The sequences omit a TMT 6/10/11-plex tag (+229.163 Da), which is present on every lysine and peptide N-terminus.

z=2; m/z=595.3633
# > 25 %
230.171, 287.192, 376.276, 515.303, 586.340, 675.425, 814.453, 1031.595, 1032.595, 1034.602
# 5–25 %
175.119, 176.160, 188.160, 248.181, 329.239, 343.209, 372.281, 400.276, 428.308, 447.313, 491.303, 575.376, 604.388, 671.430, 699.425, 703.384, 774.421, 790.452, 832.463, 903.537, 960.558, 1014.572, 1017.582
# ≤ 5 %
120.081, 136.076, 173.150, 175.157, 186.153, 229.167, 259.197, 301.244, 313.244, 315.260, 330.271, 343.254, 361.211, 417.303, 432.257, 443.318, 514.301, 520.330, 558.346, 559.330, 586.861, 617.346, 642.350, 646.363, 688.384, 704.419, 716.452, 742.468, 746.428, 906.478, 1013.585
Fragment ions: cleaved tag = 230.171; a1 = 259.197; b1 = 287.192; a2 = 372.281; y1 = 376.276; b2 = 400.276; y2 = 491.303; b3 = 515.303; a4 = 558.346; b4 = 586.340; y3 = 604.388; a5 = 671.430; y4 = 675.425; b5 = 699.425; y5 = 790.452; b6 = 814.453; y6 = 903.537
Top candidate: GIDALDK, probability 0.99
Elemental formula: C47[13C]8H94N10[15N]2O16
Intensity explained: 61%
Bonds covered: 6 of 6
Stretches of unproven order: none
Probably co-isolated: VVFESDSSADGSK, charge 3, m/z 595.98; its peaks: b2 = 428.308; y3 = 520.330; b3 = 575.376; b4 = 704.419; b6 = 906.478

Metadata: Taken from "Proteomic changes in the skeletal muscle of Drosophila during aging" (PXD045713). The sample was prepared from Drosophila melanogaster. The digesting enzyme was trypsin. MS instrument: Orbitrap Fusion | fragmentation: HCD.